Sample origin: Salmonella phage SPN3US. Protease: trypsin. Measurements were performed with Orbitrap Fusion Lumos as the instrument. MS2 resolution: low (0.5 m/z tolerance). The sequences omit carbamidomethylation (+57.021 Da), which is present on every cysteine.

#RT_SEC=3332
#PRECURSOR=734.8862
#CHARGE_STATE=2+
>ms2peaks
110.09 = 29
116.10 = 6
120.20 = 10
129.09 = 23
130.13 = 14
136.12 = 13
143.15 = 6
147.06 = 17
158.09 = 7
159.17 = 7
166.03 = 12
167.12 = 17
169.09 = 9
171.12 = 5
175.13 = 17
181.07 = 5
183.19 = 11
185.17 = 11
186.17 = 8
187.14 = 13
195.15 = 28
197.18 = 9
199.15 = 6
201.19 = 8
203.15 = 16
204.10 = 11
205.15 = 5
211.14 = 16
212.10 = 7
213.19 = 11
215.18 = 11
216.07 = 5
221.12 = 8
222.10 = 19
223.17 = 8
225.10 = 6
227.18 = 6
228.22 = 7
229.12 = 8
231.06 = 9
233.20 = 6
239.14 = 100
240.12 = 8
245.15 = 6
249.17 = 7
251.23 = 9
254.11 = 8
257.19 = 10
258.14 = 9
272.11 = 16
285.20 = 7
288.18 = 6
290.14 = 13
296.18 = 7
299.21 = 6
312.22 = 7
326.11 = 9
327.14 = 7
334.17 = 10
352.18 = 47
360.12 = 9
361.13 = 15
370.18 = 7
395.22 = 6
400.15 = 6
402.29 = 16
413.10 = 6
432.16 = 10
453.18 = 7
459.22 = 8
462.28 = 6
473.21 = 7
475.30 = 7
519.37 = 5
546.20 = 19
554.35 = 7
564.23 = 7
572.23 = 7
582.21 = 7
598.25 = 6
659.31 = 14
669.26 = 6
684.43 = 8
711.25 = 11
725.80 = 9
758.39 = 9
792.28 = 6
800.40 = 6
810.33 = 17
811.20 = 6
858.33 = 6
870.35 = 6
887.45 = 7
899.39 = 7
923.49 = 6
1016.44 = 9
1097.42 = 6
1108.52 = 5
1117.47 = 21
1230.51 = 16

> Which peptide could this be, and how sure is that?
THLTEEVINAAE(me)K
Assignment confidence: 0.90

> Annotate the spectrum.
{"immonium H": 110.09, "y1-H2O": 129.09, "y1": 147.06, "a2": 211.14, "b2-H2O": 221.12, "b2": 239.14, "y2-H2O": 272.11, "y2": 290.14, "b3-H2O": 334.17, "b3": 352.18, "y3": 361.13, "y4": 432.16, "b4": 453.18, "y5": 546.20, "b5-H2O": 564.23, "b5": 582.21, "y6": 659.31, "y12²⁺": 684.43, "b6": 711.25, "precursor-H2O²⁺": 725.80, "y7": 758.39, "b7-H2O": 792.28, "b7": 810.33, "b7 M+1": 811.20, "y8-NH3": 870.35, "y8": 887.45, "b8": 923.49, "y9": 1016.44, "b10": 1108.52, "y10": 1117.47, "y11": 1230.51}

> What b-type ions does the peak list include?
b2, b3, b4, b5, b6, b7, b8 and b10.

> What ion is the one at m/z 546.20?
The ion at m/z 546.20 is y5, corresponding to the last 5 residues (NAAEK), charge 1+.

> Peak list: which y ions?
y1, y2, y3, y4, y5, y6, y7, y8, y9, y10, y11 and y12.

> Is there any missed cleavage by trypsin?
No.